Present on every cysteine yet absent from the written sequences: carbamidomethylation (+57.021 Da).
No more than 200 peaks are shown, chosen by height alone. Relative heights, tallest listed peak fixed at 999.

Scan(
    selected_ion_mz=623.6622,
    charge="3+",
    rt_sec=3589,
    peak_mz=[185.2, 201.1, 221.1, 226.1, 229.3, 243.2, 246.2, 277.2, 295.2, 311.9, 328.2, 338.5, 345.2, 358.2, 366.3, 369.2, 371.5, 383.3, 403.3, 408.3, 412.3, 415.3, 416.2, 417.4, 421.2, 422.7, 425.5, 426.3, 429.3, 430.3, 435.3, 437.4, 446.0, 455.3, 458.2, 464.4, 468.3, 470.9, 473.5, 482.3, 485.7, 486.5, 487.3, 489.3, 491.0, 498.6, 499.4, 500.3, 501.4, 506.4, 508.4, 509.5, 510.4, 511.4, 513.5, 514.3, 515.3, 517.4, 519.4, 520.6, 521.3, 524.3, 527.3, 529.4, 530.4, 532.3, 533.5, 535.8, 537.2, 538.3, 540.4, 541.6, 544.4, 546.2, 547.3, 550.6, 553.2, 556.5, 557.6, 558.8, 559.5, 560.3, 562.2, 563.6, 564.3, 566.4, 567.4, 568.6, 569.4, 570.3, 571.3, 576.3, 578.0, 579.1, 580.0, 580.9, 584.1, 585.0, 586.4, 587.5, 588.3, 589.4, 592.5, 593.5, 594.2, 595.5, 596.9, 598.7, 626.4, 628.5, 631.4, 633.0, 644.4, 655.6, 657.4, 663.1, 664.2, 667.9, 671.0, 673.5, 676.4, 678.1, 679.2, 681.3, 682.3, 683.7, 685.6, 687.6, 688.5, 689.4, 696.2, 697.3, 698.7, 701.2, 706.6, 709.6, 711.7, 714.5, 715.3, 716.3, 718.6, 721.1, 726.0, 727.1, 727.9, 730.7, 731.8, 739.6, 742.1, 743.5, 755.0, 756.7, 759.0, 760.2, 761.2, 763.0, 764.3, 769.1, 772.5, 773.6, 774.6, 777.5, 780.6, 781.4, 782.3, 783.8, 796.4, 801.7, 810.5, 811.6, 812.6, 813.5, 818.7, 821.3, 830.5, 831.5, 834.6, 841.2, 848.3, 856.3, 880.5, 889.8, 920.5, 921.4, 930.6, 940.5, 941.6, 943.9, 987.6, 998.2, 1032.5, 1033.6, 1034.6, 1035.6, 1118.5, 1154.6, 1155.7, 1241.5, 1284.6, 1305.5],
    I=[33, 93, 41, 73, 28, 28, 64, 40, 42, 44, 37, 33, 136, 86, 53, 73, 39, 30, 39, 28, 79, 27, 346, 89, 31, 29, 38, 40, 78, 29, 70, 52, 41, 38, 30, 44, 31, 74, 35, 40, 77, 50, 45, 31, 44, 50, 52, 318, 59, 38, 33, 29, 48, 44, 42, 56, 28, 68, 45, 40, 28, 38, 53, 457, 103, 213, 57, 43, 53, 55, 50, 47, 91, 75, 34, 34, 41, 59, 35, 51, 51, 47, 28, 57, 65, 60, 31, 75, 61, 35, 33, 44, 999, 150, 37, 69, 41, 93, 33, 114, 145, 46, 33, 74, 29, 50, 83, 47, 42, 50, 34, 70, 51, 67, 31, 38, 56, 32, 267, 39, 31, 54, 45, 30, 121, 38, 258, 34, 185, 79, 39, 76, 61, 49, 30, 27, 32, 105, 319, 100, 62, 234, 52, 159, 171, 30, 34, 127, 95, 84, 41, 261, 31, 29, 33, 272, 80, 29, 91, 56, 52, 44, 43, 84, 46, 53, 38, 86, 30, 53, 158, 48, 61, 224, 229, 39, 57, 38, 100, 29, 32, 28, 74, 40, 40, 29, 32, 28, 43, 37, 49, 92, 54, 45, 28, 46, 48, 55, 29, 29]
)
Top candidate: DLEAASQPQVSDVLAVAR, 0.99
PTMs: none | Molecular formula: C79H133N23O29 | Monoisotopic mass: 1867.9640 Da | Error: +0.4 ppm | Explained intensity: 37% | Backbone bonds with an ion: 14 of 17 | Source protein: Pyruvate dehydrogenase E1 component subunit beta (TCDM_03948, V5DIT8) | Protein positions: 326-343 | Measured neutral mass: 1867.965 Da | Residues whose order the peaks leave open: D1-L2, S6-Q7, P8-Q9
Assigned peaks: 578.0 = y11++, 529.4 = y5, 416.2 = y4, 715.3 = b7, 500.3 = b5, 763.0 = b15++, 671.0 = b13++, 756.7 = y15++, 685.6 = y13++, 721.1 = y14++, 830.5 = y8, 821.3 = y16++, 345.2 = y3, 530.4 = y5 isotope, 848.3 = b17++, 716.3 = b7 isotope, 201.1 = a2, 417.4 = y4 isotope, 358.2 = b3, 743.5 = y7, 429.3 = b4, 246.2 = y2, 501.4 = b5 isotope, 628.5 = y6, 831.5 = y8 isotope, 430.3 = b4 isotope, 940.5 = b9

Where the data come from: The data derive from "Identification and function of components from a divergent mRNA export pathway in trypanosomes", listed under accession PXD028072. The sample originates from Trypanosoma cruzi Dm28c. Conditions of this sample: strain: Dm28c; treatment: pull-down bait TcSub2. The peptides result from digestion with trypsin. Note that the instrument was LTQ Orbitrap XL ETD. Fragment tolerance: 0.5 m/z.